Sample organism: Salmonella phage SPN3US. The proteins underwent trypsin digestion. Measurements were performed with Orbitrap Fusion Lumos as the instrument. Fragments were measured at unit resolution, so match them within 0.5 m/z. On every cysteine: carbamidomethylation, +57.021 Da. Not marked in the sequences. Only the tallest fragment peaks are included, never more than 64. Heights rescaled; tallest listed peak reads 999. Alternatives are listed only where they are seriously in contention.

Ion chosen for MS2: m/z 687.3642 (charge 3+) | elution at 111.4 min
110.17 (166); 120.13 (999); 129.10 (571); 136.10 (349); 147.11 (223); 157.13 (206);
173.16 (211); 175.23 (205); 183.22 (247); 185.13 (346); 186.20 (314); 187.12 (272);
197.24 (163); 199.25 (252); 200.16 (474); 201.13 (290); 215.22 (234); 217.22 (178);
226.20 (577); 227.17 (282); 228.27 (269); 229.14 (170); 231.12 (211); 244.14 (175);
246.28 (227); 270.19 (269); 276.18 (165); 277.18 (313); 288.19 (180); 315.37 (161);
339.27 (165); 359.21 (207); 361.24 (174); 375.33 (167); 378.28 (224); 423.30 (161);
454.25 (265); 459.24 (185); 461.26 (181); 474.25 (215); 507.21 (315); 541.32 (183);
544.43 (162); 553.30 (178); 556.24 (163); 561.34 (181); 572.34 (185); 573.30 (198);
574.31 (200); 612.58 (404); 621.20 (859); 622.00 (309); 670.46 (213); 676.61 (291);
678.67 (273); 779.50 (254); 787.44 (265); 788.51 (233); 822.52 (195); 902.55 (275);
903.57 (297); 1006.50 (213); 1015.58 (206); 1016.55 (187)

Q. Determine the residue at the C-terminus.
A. Lysine, i.e. K.

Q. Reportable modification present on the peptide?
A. The answer is no.

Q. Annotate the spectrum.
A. 147.11 y1 | 246.28 y2 | 359.21 y3 | 474.25 y4 | 573.30 y5 | 787.44 y7 | 902.55 y8 | 1015.58 y9 | 572.34 y10++ | 621.20 y11++ | 670.46 y12++ | 231.12 b2 | 378.28 b3 | 507.21 b4 | 129.10 y1-H2O | 120.13 immonium F

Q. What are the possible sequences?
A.
1) DDFEITVPQIDTLVDIVK (99%)

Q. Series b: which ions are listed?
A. b2, b3 and b4.

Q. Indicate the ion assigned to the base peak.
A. The ion immonium F accounts for m/z 120.13: the immonium ion of phenylalanine.

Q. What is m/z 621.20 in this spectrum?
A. That's y11++ at m/z 621.20, in other words the last 11 residues (PQIDTLVDIVK), charge 2+.